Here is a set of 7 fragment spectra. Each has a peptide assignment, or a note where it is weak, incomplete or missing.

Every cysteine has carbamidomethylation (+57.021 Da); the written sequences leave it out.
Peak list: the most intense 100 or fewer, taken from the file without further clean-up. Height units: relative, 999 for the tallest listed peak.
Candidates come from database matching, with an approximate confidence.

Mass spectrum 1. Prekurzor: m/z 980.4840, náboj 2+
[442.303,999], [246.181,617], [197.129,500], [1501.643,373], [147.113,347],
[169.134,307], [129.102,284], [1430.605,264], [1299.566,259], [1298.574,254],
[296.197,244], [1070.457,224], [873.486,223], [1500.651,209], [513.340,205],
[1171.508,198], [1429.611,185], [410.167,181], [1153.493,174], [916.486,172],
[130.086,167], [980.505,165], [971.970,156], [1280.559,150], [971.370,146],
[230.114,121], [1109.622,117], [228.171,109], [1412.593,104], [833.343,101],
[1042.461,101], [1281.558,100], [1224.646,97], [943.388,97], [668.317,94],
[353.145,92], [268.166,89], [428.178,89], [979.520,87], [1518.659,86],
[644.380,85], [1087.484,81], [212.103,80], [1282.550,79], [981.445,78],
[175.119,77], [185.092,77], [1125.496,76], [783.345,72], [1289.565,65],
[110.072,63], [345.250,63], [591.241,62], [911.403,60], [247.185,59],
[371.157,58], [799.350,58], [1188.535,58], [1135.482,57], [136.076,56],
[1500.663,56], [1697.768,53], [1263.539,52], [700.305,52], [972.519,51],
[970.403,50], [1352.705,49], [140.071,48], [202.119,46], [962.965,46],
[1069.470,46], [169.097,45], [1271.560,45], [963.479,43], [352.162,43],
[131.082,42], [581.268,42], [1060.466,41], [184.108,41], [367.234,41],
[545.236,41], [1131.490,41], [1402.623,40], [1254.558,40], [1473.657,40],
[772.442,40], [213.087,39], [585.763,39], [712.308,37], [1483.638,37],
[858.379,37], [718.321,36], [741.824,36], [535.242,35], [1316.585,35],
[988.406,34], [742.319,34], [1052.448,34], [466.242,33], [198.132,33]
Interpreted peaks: 147.113 = y1 | 246.181 = y2 | 345.250 = y3 | 442.303 = y4 | 513.340 = y5 | 644.380 = y6 | 772.442 = y7 | 873.486 = y8 | 1109.622 = y10 | 1224.646 = y11 | 1352.705 = y12 | 230.114 = b2 | 988.406 = b9 | 1087.484 = b10 | 1188.535 = b11 | 1316.585 = b12 | 1518.659 = b14 | 129.102 = y1-H2O | 130.086 = y1-NH3 | 228.171 = y2-H2O | 212.103 = b2-H2O | 213.087 = b2-NH3 | 371.157 = b4-NH3 | 428.178 = b5-NH3 | 591.241 = b6-NH3 | 718.321 = b7-H2O | 833.343 = b8-H2O | 970.403 = b9-H2O | 971.370 = b9-NH3 | 1069.470 = b10-H2O | 1070.457 = b10-NH3 | 535.242 = b10-H2O^2+ | 1171.508 = b11-NH3 | 585.763 = b11-H2O^2+ | 1298.574 = b12-H2O | 1299.566 = b12-NH3 | 1429.611 = b13-H2O | 1430.605 = b13-NH3 | 1500.651 = b14-H2O | 1501.643 = b14-NH3 | 799.350 = b15-H2O^2+ | 1697.768 = b16-NH3 | 202.119 = a2 | 971.970 = precursor-NH3^2+ | 169.097 = internal AP | 169.134 = internal PV-CO | 197.129 = internal PV | 268.166 = internal APV | 296.197 = internal PVV | 352.162 = internal DHV | 367.234 = internal APVV | 466.242 = internal HVTQ | 110.072 = immonium H | 136.076 = immonium Y | 198.132 = internal PV M+1 | 247.185 = y2 M+1
Candidate sequences:
1. QTGTGYQDHVTQMAPVVK, confident
Mods: none | Formula: C84H134N24O28S | Intensity explained: 73% | Observed mass: 1958.953 Da | Residues whose order the peaks leave open: Q1-T2, G3-Y6

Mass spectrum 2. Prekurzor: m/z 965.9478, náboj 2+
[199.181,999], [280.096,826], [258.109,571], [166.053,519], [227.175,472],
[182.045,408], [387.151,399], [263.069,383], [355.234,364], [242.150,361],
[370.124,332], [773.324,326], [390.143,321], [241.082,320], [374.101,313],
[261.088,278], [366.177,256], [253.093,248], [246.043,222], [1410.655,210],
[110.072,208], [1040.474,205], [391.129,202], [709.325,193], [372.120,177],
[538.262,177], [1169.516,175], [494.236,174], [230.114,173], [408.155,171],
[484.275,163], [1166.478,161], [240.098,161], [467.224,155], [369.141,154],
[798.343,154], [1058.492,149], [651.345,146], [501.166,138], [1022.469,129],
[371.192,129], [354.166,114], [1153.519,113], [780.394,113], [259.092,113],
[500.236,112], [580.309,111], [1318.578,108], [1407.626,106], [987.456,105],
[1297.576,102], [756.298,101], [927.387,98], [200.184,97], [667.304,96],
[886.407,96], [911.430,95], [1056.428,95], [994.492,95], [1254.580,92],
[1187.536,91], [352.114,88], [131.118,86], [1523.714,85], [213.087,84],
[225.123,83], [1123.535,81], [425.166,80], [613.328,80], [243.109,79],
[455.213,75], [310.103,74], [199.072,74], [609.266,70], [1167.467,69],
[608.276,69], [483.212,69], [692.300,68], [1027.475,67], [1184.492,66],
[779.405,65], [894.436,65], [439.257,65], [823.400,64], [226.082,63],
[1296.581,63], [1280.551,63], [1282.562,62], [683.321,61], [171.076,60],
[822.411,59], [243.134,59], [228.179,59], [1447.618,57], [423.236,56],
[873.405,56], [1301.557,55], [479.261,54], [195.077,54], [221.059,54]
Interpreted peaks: 166.053 = y1 | 280.096 = y2 | 408.155 = y3 | 773.324 = y6 | 886.407 = y7 | 987.456 = y8 | 494.236 = y8^2+ | 1058.492 = y9 | 1187.536 = y10 | 1318.578 = y11 | 1447.618 = y12 | 227.175 = b2 | 355.234 = b3 | 484.275 = b4 | 873.405 = b7 | 1410.655 = b12 | 263.069 = y2-NH3 | 390.143 = y3-H2O | 391.129 = y3-NH3 | 709.325 = y6-CH4SO | 756.298 = y6-NH3 | 822.411 = y7-CH4SO | 994.492 = y9-CH4SO | 1040.474 = y9-H2O | 1123.535 = y10-CH4SO | 1169.516 = y10-H2O | 1254.580 = y11-CH4SO | 1301.557 = y11-NH3 | 1027.475 = b9-H2O | 199.181 = a2 | 366.177 = internal LHD | 369.141 = internal QEE-H2O | 371.192 = internal LQE | 387.151 = internal QEE | 423.236 = internal ATLH | 467.224 = internal TLHD | 479.261 = internal LHDI | 500.236 = internal LQEE | 110.072 = immonium H | 200.184 = a2 M+1 | 228.179 = b2 M+1
Candidate sequences:
1. LLQEEMEATLHDIQNM(ox), confident
Mods: oxidation on M16 | Formula: C80H131N21O30S2 | Intensity explained: 53% | Observed mass: 1929.881 Da | Residues whose order the peaks leave open: H11-D12

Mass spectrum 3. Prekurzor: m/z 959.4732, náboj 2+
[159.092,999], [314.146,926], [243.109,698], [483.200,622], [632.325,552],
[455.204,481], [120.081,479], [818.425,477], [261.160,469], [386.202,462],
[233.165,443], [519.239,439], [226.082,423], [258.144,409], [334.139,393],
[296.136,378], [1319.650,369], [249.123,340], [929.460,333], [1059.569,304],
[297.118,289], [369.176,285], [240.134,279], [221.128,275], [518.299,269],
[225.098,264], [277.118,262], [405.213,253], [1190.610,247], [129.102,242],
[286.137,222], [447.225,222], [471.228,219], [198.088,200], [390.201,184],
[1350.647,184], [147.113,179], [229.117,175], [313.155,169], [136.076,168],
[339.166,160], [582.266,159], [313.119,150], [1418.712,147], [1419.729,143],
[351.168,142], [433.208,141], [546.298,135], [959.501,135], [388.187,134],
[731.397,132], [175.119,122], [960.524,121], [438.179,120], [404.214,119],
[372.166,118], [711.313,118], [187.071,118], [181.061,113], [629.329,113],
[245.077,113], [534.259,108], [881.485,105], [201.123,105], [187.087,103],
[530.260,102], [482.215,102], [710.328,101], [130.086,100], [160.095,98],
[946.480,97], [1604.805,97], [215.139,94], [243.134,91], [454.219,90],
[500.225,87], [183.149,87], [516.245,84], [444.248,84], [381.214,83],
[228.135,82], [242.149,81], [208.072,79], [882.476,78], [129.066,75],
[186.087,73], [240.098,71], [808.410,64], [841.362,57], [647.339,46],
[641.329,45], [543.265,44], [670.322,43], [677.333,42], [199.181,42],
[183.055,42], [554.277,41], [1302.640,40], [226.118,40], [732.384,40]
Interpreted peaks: 147.113 = y1 | 404.214 = y3 | 519.239 = y4 | 632.325 = y5 | 731.397 = y6 | 818.425 = y7 | 946.480 = y8 | 1059.569 = y9 | 1190.610 = y10 | 1319.650 = y11 | 1418.712 = y12 | 1604.805 = y13 | 243.109 = b2 | 314.146 = b3 | 500.225 = b4 | 129.102 = y1-H2O | 130.086 = y1-NH3 | 258.144 = y2-NH3 | 386.202 = y3-H2O | 929.460 = y8-NH3 | 225.098 = b2-H2O | 226.082 = b2-NH3 | 296.136 = b3-H2O | 297.118 = b3-NH3 | 482.215 = b4-H2O | 483.200 = b4-NH3 | 582.266 = b5-NH3 | 710.328 = b6-H2O | 711.313 = b6-NH3 | 841.362 = b7-H2O | 186.087 = internal NA | 201.123 = internal VE-CO | 229.117 = internal VE | 242.149 = internal LQ | 245.077 = internal DE | 372.166 = internal NAW | 159.092 = immonium W | 160.095 = immonium W M+1
Candidate sequences:
1. QNAWVEMLQSVLDEQK, confident
Mods: none | Formula: C83H132N22O28S | Intensity explained: 53% | Observed mass: 1916.932 Da | Residues whose order the peaks leave open: Q1-N2, E14-Q15

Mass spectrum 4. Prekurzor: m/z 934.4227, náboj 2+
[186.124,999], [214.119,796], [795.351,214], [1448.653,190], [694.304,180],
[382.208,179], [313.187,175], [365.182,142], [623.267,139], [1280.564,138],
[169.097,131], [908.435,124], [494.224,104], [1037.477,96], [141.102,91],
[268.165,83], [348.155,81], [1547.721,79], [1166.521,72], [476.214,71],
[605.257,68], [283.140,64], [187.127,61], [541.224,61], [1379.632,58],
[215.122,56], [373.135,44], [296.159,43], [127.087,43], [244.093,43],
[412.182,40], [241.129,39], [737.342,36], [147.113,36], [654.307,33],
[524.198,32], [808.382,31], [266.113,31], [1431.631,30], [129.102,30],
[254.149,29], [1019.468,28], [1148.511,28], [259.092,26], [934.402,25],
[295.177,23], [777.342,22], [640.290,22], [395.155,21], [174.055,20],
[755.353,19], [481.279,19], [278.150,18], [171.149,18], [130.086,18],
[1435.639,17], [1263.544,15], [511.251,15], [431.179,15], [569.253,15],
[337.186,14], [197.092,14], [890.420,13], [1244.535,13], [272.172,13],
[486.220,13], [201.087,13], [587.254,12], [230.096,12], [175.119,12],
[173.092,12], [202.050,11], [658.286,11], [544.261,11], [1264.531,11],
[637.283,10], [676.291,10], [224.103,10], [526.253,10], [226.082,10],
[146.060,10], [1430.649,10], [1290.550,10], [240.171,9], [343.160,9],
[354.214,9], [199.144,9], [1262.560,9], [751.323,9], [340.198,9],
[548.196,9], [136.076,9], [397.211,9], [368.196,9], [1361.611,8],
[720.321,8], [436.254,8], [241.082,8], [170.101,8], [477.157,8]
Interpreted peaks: -
Candidate sequences: not identified
Observed mass: 1866.831 Da

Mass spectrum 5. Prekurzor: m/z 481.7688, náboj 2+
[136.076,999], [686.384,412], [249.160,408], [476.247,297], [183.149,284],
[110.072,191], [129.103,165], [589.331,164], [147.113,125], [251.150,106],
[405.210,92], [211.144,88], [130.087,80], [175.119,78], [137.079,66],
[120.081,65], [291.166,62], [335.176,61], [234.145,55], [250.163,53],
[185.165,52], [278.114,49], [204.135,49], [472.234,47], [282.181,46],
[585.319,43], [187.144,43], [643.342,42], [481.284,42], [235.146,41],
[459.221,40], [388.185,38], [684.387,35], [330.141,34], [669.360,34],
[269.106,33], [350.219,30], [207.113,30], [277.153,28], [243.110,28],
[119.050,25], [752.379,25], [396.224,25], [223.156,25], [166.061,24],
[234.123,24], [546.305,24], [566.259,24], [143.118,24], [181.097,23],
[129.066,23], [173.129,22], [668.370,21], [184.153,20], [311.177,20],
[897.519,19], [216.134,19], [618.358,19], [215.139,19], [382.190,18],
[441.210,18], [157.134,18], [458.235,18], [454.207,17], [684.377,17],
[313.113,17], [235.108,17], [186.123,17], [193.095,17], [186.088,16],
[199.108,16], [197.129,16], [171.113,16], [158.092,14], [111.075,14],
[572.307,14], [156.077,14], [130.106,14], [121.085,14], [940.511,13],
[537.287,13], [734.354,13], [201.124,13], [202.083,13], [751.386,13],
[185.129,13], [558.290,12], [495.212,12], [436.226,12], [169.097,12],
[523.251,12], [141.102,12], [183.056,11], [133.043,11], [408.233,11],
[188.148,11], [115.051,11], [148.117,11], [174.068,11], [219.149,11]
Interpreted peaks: 147.113 = y1 | 234.145 = y2 | 291.166 = y3 | 405.210 = y4 | 476.247 = y5 | 589.331 = y6 | 686.384 = y7 | 277.153 = b2 | 129.103 = y1-H2O | 130.087 = y1-NH3 | 216.134 = y2-H2O | 388.185 = y4-NH3 | 458.235 = y5-H2O | 459.221 = y5-NH3 | 572.307 = y6-NH3 | 668.370 = y7-H2O | 669.360 = y7-NH3 | 249.160 = a2 | 157.134 = internal IA-CO | 158.092 = internal AN-CO | 183.149 = internal IP-CO | 185.129 = internal IA | 186.088 = internal AN | 211.144 = internal IP | 243.110 = internal ANG | 282.181 = internal PIA | 330.141 = internal ANGS | 396.224 = internal PIAN | 136.076 = immonium Y | 130.106 = y1-H2O M+1 | 137.079 = immonium Y M+1 | 148.117 = y1 M+1 | 184.153 = internal IP-CO M+1 | 250.163 = a2 M+1
Candidate sequences:
1. YIPIANGSK, confident
Mods: none | Formula: C44H71N11O13 | Intensity explained: 67% | Observed mass: 961.523 Da | Residues whose order the peaks leave open: Y1-I2

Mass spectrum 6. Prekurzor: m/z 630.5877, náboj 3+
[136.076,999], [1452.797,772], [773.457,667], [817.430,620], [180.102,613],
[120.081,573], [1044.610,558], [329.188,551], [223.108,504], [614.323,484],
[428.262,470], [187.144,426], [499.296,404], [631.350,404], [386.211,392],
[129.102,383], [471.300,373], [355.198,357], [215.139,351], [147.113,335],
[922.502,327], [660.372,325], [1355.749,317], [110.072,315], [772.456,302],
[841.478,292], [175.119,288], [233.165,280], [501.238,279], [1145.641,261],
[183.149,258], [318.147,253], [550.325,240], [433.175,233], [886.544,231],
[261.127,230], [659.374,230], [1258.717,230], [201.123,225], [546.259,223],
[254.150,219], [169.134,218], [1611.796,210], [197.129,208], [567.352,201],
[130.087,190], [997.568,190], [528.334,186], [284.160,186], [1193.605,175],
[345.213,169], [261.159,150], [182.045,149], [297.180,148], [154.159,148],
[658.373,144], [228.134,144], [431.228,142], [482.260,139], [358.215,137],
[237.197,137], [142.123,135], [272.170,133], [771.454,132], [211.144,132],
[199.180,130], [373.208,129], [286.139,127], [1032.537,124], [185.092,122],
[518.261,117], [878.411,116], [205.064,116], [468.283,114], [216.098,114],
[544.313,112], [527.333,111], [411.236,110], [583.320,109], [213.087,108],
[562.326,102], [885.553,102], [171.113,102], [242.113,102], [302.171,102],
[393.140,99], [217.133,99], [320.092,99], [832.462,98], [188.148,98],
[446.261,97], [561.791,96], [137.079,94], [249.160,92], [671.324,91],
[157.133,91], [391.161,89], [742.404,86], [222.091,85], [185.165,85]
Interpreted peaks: -
Candidate sequences: unidentified
Observed mass: 1888.741 Da

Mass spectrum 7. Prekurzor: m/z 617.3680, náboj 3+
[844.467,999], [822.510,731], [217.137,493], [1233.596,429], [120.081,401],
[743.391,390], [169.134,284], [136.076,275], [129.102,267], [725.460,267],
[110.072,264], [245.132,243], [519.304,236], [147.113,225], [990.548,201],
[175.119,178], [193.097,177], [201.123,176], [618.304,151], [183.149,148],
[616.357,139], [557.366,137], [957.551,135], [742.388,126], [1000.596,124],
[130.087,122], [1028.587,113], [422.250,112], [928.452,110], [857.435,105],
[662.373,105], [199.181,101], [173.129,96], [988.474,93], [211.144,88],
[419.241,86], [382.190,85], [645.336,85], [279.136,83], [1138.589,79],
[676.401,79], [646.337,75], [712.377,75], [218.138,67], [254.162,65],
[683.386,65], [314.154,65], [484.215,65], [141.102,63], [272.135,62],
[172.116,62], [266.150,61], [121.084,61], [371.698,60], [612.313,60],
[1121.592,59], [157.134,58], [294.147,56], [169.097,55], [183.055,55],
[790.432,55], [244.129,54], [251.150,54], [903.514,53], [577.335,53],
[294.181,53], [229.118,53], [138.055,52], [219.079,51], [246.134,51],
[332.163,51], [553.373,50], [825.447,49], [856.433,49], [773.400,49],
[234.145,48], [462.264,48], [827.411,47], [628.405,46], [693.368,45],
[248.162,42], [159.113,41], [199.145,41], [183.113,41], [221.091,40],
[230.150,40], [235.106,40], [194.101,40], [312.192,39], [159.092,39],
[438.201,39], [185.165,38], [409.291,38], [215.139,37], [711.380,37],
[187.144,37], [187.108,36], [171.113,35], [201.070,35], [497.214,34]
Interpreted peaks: -
Candidate sequences: not identified
Observed mass: 1849.082 Da

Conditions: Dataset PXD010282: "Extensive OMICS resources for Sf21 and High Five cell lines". The study's record names Spodoptera frugiperda and Trichoplusia ni. Enzyme: trypsin. Fragment peaks have been charge-reduced to 1+ wherever their charge could be determined.